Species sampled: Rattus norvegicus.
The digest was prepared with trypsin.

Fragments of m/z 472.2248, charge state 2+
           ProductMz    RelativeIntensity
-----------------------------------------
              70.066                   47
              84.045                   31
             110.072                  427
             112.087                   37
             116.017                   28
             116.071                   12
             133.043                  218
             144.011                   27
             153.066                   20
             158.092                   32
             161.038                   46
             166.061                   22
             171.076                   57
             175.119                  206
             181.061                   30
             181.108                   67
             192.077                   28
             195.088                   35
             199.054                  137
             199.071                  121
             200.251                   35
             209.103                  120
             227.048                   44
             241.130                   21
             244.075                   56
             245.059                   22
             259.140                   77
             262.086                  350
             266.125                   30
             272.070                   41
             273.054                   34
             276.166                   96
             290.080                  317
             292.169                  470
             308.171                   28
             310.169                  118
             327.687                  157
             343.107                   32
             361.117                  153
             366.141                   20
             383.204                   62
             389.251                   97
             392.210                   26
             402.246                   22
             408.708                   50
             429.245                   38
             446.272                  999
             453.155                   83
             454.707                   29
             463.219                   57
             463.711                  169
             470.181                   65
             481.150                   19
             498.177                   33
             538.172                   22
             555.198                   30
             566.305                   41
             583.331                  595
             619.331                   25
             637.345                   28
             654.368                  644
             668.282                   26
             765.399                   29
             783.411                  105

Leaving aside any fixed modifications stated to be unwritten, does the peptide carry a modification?
Yes, list carbamidomethylation on C1.

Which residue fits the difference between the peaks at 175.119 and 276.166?
Between the peaks lies a gap of 101.047, matching threonine (T), for which the residue mass is 101.048.

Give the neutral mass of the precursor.
(m/z − 1.00728) × 2 = 942.435 Da.

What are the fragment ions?
84.045,immonium E-18
110.072,immonium H
112.087,immonium R-17
133.043,a1
158.092,y1-17
175.119,y1
181.108,internal-AH-28
195.088,internal-HG
209.103,internal-AH
259.140,y2-17
262.086,a2
266.125,internal-AHG
272.070,b2-18
276.166,y2
290.080,b2
292.169,y5^2
308.171,internal-HGI
327.687,y6^2
343.107,b3-18
361.117,b3
383.204,y7-18^2
389.251,y3
392.210,y7^2
429.245,y4-17
446.272,y4
463.219,prec-18^2
463.711,prec-17^2
470.181,a4
498.177,b4
555.198,b5
566.305,y5-17
583.331,y5
637.345,y6-17
654.368,y6
668.282,b6
765.399,y7-18
783.411,y7

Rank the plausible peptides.
  C[+57.0215]EAHGITR (prob. 99%)

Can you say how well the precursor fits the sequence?
Since the calculated m/z is 472.2244, the error works out to +1.0 ppm.

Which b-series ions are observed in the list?
b2, b3, b4, b5 and b6.

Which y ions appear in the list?
y1, y2, y3, y4, y5, y6 and y7.

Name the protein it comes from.
Major urinary protein (P02761), residues 157 to 164; number of other genes with the same peptide: 9.